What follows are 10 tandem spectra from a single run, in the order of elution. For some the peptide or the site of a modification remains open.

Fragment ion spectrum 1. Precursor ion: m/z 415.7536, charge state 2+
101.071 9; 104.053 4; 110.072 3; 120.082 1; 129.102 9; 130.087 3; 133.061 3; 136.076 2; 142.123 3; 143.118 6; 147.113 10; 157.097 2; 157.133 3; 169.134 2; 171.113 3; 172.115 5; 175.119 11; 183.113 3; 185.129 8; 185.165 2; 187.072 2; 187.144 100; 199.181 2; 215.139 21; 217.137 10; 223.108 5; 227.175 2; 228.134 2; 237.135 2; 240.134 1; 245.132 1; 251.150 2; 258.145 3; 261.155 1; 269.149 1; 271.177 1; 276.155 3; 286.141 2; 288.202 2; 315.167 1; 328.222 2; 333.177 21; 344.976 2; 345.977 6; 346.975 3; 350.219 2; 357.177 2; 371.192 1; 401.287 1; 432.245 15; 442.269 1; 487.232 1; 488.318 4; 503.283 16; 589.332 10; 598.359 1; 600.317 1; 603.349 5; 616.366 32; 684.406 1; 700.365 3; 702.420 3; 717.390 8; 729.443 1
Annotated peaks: y1 +K (147.11); y2 +E (276.16); y3 +G (333.18); y4 +V (432.25); y5 +A (503.28); y6 +L (616.37); y7 +L (729.44); b2 +TL (215.14); b3 +L (328.22); y1-18 (129.10); y1-17 (130.09); y2-18 (258.15); y3-18 (315.17); y6-18 (598.36); a2 (187.14); internal AV-28 (143.12); internal VG (157.10); internal LA-28 (157.13); internal AV (171.11); internal LA (185.13); internal GE (187.07); internal LL-28 (199.18); internal LL (227.18); internal AVG (228.13); internal VGE (286.14); internal AVGE (357.18)
Peptide: TLLAVGEK
Conf.: very high
Error: +2.1 ppm
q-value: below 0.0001

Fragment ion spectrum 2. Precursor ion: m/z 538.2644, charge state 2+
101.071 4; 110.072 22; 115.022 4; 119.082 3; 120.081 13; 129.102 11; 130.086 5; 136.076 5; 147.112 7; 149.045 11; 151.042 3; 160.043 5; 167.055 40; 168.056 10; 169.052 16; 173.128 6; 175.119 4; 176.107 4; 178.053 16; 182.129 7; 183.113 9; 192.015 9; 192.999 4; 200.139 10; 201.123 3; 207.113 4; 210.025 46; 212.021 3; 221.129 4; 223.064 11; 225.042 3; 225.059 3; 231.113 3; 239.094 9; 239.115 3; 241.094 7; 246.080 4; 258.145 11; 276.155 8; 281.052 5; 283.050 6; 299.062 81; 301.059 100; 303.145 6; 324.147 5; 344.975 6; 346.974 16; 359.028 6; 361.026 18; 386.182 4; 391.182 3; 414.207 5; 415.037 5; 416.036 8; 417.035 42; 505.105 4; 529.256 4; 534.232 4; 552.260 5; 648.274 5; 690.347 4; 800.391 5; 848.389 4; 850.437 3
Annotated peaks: y1 +K (147.11); y2 +E (276.16); y3 +D (391.18); y5 +WL (690.35); y6^2+ +H (414.21); b3 +FTH (386.18); y1-18 (129.10); y1-17 (130.09); y2-18 (258.15); b2-18 (231.11); a2 (221.13); p-18^2+ (529.26); imm(H) (110.07); imm(F) (120.08)
Peptide: FTHWLDEK
Conf.: high
Error: +0.7 ppm
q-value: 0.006

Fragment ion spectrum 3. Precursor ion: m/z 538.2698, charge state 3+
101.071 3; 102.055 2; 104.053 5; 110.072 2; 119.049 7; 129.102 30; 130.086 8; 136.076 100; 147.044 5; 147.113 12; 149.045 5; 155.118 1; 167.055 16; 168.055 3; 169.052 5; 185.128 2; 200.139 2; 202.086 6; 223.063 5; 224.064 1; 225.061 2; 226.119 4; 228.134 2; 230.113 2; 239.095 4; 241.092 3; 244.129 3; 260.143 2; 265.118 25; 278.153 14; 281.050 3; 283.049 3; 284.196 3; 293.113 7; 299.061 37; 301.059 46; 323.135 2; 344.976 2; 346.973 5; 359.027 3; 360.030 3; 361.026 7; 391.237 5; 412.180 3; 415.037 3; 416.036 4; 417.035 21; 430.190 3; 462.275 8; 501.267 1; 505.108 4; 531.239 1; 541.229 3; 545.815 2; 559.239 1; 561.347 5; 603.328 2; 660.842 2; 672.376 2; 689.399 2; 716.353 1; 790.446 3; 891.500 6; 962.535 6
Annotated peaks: y1 +K (147.11); y2 +M (278.15); y3 +L (391.24); y4 +A (462.28); y5 +V (561.35); y6 +Q (689.40); y7 +T (790.45); y8 +T (891.50); y9 +A (962.54); y10^2+ +K (545.82); y11^2+ +D (603.33); y12^2+ +D (660.84); b2 +YE (293.11); b7^2+ (412.18); y1-18 (129.10); y1-17 (130.09); y2-18 (260.14); y6-17 (672.38); y13-18^2+ (716.35); a2 (265.12); internal AL (185.13); internal KA (200.14); internal QV (228.13); internal TQ (230.11); internal DK (244.13); internal VAL (284.20); internal DDKA (430.19); imm(Q) (101.07); imm(E) (102.06); imm(M) (104.05); imm(Y) (136.08)
Peptide: YEDDKATTQVALMK
Conf.: very high
Error: +3.8 ppm
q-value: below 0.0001

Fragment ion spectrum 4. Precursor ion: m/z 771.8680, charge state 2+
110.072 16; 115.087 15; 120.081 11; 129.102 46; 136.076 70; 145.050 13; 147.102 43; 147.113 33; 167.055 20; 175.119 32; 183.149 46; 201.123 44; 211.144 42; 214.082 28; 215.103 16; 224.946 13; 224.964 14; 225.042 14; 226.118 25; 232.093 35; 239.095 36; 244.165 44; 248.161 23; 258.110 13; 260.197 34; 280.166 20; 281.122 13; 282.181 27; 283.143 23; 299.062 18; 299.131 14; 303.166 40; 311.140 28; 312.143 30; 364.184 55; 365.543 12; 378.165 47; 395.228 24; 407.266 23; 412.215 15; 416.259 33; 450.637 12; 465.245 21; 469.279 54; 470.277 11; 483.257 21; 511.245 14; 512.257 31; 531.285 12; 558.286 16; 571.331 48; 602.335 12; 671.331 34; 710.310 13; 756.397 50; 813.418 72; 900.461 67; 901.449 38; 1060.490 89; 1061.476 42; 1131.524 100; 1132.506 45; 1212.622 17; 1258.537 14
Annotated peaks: y1 +R (175.12); y3 +QL (416.26); y4 +D (531.29); y5 +A (602.34); y7 +PG (756.40); y8 +G (813.42); y9 +S (900.46); y10 +C[Carbamidomethyl] (1060.49); y11 +A (1131.52); y13^2+ +PL (671.33); b4 (299.13); b5 +L (412.22); b6 +A (483.26); b4-18 (281.12); b6-18 (465.25); internal PGA (226.12); internal PLA (282.18)
Peptide: GGSPLAC[Carbamidomethyl]SGPGADQLR
Conf.: high
Error: -2.7 ppm
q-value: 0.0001

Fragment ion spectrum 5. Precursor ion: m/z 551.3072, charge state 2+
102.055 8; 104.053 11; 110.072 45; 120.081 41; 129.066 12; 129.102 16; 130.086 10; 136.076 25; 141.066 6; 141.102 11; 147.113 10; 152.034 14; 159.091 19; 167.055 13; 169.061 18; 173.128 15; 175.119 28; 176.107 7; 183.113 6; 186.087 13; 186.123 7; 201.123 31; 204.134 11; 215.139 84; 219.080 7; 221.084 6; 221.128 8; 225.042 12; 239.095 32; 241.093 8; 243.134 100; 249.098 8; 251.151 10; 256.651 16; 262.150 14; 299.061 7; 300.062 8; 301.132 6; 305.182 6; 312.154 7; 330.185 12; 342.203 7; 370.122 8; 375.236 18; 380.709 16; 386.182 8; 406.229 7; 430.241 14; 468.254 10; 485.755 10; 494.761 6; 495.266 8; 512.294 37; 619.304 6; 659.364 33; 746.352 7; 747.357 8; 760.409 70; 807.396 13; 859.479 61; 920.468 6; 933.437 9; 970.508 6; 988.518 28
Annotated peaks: y1 +R (175.12); y2 +S (262.15); y3 +L (375.24); y4 +H (512.29); y4^2+ (256.65); y5 +F (659.36); y5^2+ (330.19); y6 +T (760.41); y6^2+ (380.71); y7 +V (859.48); y7^2+ (430.24); y8 +E (988.52); y8^2+ (494.76); b2 +IE (243.13); b3 +V (342.20); y4-17 (495.27); y8-18 (970.51); y8-18^2+ (485.76); a2 (215.14); internal VT-28 (173.13); internal VT-18 (183.11); internal VT (201.12); internal HL (251.15); internal TFH (386.18); imm(E) (102.06); imm(H) (110.07); imm(F) (120.08)
Peptide: IEVTFHLSR
Conf.: very high
Error: +1.8 ppm
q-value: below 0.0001

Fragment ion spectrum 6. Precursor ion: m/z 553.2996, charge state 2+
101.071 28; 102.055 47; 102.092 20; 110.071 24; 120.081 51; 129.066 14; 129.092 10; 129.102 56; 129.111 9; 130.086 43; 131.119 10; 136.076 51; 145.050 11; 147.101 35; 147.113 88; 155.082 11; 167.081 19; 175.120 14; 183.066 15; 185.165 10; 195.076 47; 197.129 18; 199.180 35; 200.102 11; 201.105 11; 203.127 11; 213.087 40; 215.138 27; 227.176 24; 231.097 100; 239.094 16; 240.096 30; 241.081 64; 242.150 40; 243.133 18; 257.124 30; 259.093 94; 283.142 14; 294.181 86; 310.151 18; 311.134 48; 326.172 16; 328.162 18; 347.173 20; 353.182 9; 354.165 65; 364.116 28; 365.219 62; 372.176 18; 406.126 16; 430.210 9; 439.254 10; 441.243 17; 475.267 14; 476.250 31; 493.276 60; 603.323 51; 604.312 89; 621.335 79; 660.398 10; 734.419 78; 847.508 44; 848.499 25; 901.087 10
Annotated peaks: y1 +K (147.11); y2 +F (294.18); y3 +A (365.22); y4 +Q (493.28); y5 +Q (621.34); y6 +L (734.42); y7 +L (847.51); b2 +EE (259.09); b3 +L (372.18); y1-18 (129.10); y1-17 (130.09); y4-18 (475.27); y4-17 (476.25); y5-17 (604.31); b2-18 (241.08); b3-18 (354.17); a1 (102.06); a2 (231.10); internal LL-28 (199.18); internal QA (200.10); internal EL-28 (215.14); internal LL (227.18); internal LQ (242.15); internal EL (243.13); internal QQ (257.12); internal QQA (328.16); internal QAF (347.17); internal LQQA (441.24); imm(Q) (101.07); imm(F) (120.08)
Peptide: EELLQQAFK
Conf.: very high
Error: +2.8 ppm
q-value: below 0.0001

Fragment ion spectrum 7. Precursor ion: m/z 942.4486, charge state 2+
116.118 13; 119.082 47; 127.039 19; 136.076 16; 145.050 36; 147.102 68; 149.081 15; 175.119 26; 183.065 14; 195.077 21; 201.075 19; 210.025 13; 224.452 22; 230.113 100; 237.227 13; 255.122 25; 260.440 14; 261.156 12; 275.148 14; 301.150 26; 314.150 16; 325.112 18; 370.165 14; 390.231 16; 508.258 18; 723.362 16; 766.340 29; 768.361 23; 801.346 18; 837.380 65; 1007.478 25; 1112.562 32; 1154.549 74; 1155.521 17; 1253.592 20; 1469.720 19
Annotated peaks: y4 (390.23); y7 +C[Carbamidomethyl]TD (766.34); y8 +A (837.38); y10 +AV (1007.48); y11 +F (1154.55); b2 +TQ (230.11); b3 +A (301.15)
Peptide: TQAGGTDVFAVAC[Carbamidomethyl]TDGSVK
Conf.: high
Error: +5.1 ppm
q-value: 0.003

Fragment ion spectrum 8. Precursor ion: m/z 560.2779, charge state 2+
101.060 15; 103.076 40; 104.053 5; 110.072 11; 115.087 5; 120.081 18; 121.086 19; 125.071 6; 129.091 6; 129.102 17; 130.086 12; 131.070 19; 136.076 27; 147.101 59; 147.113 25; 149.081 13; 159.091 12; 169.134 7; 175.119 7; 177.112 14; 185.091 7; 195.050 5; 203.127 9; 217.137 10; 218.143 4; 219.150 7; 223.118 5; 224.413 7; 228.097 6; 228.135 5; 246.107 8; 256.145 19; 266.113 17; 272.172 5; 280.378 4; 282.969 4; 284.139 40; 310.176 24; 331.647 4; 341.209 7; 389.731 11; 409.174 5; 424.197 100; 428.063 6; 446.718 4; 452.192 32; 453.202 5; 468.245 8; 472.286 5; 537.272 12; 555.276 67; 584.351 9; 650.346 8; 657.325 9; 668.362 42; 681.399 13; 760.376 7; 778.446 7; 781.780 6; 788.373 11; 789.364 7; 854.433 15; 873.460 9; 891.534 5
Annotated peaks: y1 +K (147.11); y2 +Y (310.18); y4 +GT (468.25); y5 +S (555.28); y6 +L (668.36); y7 +W (854.43); b3 +[Gln->pyro-Glu]-QGP (266.11); b4 +W (452.19); y1-18 (129.10); y1-17 (130.09); y6-18 (650.35); a4 (424.20); internal SGT-18 (228.10); internal SGT (246.11); internal SGTY (409.17); imm(Y) (136.08); imm(W) (159.09)
Peptide: [Gln->pyro-Glu]-QGPWLSGTYK
Conf.: very high
Error: +1.4 ppm
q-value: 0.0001

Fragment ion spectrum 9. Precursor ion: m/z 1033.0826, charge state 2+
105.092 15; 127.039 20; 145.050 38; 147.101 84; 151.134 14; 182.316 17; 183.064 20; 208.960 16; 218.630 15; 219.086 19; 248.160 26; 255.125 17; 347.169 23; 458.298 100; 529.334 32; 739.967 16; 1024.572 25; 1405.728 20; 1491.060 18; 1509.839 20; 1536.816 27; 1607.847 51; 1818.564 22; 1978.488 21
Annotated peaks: y2 +TK (248.16); y4 +PL (458.30); y5 +A (529.33); b10 (1024.57); b16 (1536.82); b17 +A (1607.85); b15-18 (1405.73)
Peptide: LSRPGIVEATPSSGAIAPLTK
Conf.: low

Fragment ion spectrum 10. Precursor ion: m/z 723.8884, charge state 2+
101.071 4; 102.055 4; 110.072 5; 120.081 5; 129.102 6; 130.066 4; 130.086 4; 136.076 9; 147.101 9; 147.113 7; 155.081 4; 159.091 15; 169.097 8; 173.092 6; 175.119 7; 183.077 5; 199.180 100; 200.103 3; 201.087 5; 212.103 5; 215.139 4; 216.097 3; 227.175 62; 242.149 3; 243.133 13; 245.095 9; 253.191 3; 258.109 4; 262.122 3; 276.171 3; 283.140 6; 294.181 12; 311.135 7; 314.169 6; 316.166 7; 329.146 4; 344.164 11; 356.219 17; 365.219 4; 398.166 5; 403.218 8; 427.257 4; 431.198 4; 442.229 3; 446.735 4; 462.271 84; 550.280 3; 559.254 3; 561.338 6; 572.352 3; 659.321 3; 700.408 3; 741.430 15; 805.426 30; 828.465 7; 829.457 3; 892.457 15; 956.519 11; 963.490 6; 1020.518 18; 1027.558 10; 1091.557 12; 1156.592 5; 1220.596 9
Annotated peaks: y1 +K (147.11); y2 +F (294.18); y3 +A (365.22); y4 +P (462.27); y5 +V (561.34); y7 +PM[Oxidation] (805.43); y7^2+ (403.22); y8 +S (892.46); y8^2+ (446.74); y9 +A (963.49); y10 +G (1020.52); y11 +A (1091.56); y12 +E (1220.60); b2 +LL (227.18); b3 +E (356.22); b4 +A (427.26); y1-18 (129.10); y1-17 (130.09); y2-18 (276.17); y7-64 (741.43); y8-64 (828.47); y10-64 (956.52); y11-64 (1027.56); y12-64 (1156.59); a2 (199.18); internal PA (169.10); internal EA-28 (173.09); internal EA-18 (183.08); internal AGA (200.10); internal EA (201.09); internal LE-28 (215.14); internal GAS (216.10); internal LE (243.13); internal PM[Oxidation] (245.10); internal EAG (258.11); internal LEA (314.17); internal PAF (316.17); internal EAGA (329.15); internal PM[Oxidation]V (344.16); internal SPM[Oxidation]V (431.20); internal PM[Oxidation]VPAF (659.32); imm(E) (102.06); imm(F) (120.08)
Peptide: LLEAGASPM[Oxidation]VPAFK
Conf.: very high
Error: +2.4 ppm
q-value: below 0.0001

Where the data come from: organism=Chlamydomonas reinhardtii. The study asks how different transition zone proteins control the protein composition of cilia in Chlamydomonas reinhardtii. Cilia were isolated from wild type and three transition zone mutants (tctn1, cep290, nphp4) and profiled by label-free proteomics. Recorded for this sample: strain: 21gr (CC-1690, mt+); genotype: wild type; material: cilia. The digest was prepared with trypsin. These are HCD spectra acquired on Q Exactive HF.